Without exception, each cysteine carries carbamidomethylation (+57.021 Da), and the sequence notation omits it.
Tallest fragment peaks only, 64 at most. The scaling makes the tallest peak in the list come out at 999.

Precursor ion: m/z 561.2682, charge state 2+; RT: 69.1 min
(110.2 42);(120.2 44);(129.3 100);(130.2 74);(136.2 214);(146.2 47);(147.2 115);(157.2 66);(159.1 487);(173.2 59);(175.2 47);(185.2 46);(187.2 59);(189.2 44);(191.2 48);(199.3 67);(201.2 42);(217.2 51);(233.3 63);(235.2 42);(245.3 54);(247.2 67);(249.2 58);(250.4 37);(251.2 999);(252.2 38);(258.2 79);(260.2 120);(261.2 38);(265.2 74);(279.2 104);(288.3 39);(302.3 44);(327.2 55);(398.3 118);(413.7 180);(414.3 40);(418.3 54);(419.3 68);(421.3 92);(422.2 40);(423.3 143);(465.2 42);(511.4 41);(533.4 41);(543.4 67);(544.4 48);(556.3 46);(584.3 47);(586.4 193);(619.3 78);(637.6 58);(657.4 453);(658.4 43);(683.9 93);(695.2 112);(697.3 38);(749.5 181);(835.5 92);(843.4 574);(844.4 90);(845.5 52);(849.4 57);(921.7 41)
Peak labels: 136.2 imm(Y) | 147.2 y1 | 159.1 imm(W) | 251.2 a2 | 260.2 y2 | 279.2 b2 | 423.3 y3 | 465.2 b3 | 586.4 y4 | 657.4 y5 | 658.4 y5 13C | 843.4 y6 | 844.4 y6 13C
Interpretation: DYWAYYLK
How sure: secure, 99%
Close rivals: nothing close
Mods: none
Monoisotopic mass: 1120.5229 Da
Error: -1.0 ppm
Intensity explained: 53%
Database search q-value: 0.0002
Protein match: Putative virion structural protein 10 (SPN3US_0084, G5DEH7)
Protein positions: 127-134
Residues whose order the peaks leave open: D1-Y2

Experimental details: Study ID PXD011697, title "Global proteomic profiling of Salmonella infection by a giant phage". Source organism: Salmonella phage SPN3US. Conditions of this sample: material: cells; medium: M9CA medium with glucose. Proteolytic enzyme: trypsin. Spectra were acquired on Orbitrap Fusion Lumos. Expect fragment mass errors of up to 0.5 m/z.